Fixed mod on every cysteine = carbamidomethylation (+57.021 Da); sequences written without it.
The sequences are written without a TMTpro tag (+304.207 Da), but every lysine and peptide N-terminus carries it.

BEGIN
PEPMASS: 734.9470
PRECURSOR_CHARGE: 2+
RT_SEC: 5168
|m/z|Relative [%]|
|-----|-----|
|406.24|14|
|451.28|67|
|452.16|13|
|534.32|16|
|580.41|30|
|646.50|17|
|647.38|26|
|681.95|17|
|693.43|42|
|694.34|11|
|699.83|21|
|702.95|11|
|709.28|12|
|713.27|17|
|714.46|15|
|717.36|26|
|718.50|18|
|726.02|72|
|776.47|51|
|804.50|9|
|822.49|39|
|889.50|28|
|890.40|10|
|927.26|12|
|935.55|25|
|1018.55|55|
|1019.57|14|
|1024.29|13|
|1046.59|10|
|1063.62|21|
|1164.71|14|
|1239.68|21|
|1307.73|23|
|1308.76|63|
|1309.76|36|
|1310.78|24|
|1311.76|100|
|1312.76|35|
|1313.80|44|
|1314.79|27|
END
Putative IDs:
- TQLELEK (high)
Mods: only the fixed ones; Formula: C53[13C]14H115N11[15N]4O20; Monoisotopic mass: 1467.8794 Da; Error: +0.0 ppm; Share of listed intensity explained: 49%; Bonds covered: 6 of 6; From protein: Zinc finger CCHC domain-containing protein 14 (ZCCHC14, Q8WYQ9); Organism: Homo sapiens; Observed mass: 1467.879 Da
Marked peaks:
- b1, 406.24
- y1, 451.28
- y1 iso1, 452.16
- b2, 534.32
- y2, 580.41
- b3, 647.38
- y3, 693.43
- y3 iso1, 694.34
- precursor-H2O^2+, 726.02
- b4, 776.47
- y4-H2O, 804.50
- y4, 822.49
- b5, 889.50
- b5 iso1, 890.40
- y5, 935.55
- b6, 1018.55
- b6 iso1, 1019.57
- y6-NH3, 1046.59
- y6, 1063.62

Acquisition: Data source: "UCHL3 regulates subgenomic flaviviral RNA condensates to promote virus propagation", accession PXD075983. In terms of species, the sample is from Homo sapiens. Conditions of this sample: strain: HEK293; material: streptavidin pulldown of cell lysate; extract: biotinylated proteins (BASU proximity labelling, streptavidin enrichment); mixed conditions: ZIKV sfRNA-BoxB or control RNA motif, Zika virus or mock infection. The proteins were cleaved with trypsin. The peptide ions were fragmented by CID; the mass spectrometer was Q Exactive HF. Expect fragment mass errors of up to 0.5 m/z.